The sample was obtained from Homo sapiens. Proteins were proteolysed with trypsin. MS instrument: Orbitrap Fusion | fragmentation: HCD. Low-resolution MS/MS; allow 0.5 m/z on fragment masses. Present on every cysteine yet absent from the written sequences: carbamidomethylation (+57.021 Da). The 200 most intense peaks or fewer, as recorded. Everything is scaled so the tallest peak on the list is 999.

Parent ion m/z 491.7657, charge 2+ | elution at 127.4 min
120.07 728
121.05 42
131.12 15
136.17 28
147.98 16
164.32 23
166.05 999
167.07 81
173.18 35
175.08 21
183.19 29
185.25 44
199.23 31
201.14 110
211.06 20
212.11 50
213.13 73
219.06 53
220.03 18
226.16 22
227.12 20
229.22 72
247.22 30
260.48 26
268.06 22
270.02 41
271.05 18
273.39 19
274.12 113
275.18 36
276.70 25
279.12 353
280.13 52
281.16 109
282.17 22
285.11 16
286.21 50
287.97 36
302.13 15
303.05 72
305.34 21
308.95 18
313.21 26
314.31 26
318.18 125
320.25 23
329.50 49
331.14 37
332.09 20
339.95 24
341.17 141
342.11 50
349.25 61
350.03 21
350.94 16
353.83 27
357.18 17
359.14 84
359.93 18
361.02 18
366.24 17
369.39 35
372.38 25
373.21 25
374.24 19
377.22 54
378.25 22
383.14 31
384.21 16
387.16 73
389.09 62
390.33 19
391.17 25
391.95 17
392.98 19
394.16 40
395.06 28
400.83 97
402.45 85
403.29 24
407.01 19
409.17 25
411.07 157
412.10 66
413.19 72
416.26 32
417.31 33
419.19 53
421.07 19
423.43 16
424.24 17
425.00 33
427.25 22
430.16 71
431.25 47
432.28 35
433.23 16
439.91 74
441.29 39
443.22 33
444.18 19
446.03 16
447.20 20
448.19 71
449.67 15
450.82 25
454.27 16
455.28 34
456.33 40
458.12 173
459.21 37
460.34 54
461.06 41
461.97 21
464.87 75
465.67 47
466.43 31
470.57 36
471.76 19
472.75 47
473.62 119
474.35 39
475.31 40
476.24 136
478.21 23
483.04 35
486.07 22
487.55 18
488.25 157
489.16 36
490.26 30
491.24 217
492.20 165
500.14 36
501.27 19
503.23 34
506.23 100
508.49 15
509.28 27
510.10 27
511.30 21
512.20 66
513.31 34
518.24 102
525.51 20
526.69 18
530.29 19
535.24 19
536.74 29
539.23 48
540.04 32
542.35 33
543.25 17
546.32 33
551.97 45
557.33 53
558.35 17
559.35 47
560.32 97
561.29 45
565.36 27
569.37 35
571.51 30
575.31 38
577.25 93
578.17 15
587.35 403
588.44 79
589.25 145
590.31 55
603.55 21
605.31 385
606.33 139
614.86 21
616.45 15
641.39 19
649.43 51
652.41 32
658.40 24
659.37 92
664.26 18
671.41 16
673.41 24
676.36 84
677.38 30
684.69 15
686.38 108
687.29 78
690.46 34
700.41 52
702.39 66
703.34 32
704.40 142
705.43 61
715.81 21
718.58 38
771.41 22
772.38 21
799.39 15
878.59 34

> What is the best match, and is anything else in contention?
VEGTAFVIF - 0.99

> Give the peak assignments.
120.07 immonium F, 166.05 y1, 201.14 a2, 211.06 b2-H2O, 268.06 b3-H2O, 279.12 y2, 286.21 b3, 359.14 a4, 387.16 b4, 458.12 b5, 459.21 b5 iso1, 577.25 a6, 605.31 b6, 606.33 b6 iso1, 676.36 a7, 686.38 b7-H2O, 704.40 b7, 705.43 b7 iso1

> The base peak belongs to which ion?
For m/z 166.05, the assignment is y1: the last residue (F), charge 1+.